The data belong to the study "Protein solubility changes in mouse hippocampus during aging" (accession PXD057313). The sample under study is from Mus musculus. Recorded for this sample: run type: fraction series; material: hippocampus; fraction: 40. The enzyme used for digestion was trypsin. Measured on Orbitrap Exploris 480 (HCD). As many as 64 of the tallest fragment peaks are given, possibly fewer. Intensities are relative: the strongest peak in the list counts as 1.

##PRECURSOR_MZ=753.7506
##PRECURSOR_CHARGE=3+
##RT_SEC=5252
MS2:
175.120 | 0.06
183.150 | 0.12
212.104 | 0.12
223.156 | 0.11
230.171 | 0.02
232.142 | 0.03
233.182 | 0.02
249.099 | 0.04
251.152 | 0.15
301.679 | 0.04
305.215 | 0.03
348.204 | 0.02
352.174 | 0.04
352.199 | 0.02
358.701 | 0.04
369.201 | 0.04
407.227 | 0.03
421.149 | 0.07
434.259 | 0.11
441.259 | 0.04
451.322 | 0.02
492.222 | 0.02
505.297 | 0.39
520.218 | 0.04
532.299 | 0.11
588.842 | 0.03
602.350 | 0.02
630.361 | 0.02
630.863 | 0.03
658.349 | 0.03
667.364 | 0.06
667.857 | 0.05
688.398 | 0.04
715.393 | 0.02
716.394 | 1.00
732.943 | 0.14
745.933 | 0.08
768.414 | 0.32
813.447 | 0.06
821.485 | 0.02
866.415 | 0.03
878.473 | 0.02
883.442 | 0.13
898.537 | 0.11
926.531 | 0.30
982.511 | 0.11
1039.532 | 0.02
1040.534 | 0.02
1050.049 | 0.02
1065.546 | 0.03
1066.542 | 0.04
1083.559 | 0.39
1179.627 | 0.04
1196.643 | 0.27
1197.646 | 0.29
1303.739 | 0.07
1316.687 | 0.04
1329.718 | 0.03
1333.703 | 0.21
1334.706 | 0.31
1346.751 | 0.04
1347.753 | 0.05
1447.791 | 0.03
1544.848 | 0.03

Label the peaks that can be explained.
- y1 +R, 175.120
- y2 +G, 232.142
- y3 +H, 369.201
- y6 +GLQ, 667.364
- y7 +T, 768.414
- y8 +D, 883.442
- y9 +V, 982.511
- y10 +T, 1083.559
- y11 +L, 1196.643
- y12 +H, 1333.703
- b1 +[TMTpro]-E, 434.259
- b2 +A, 505.297
- b3 +P, 602.350
- b4 +N, 716.394
- b5 +P, 813.447
- b6 +I, 926.531
- b7²⁺ +H, 532.299
- b8²⁺ +L, 588.842
- y3-NH3, 352.174
- y8-NH3, 866.415
- y10-H2O, 1065.546
- y10-NH3, 1066.542
- y11-NH3, 1179.627
- y12-NH3, 1316.687
- y12-H2O²⁺, 658.349
- b9-H2O²⁺, 630.361
- a4, 688.398
- a6, 898.537
- internal PN, 212.104
- internal IH-CO, 223.156
- internal IH, 251.152
- internal PIH, 348.204
- internal HLT, 352.199
- tag ion, 305.215
- b9-H2O²⁺ isotope, 630.863
- y11 isotope, 1197.646
- y12 isotope, 1334.706

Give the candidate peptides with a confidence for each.
[TMTpro]-EAPNPIHLTVDTGLQHGR
Probability correct: 99%

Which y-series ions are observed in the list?
y1, y2, y3, y6, y7, y8, y9, y10, y11 and y12.

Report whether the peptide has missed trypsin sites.
It has none.

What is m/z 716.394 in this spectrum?
Peak m/z 716.394 -> b4: the first 4 residues (EAPN), charge 1+.

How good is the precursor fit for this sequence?
Theoretical m/z 753.7437; mass error +9.2 ppm.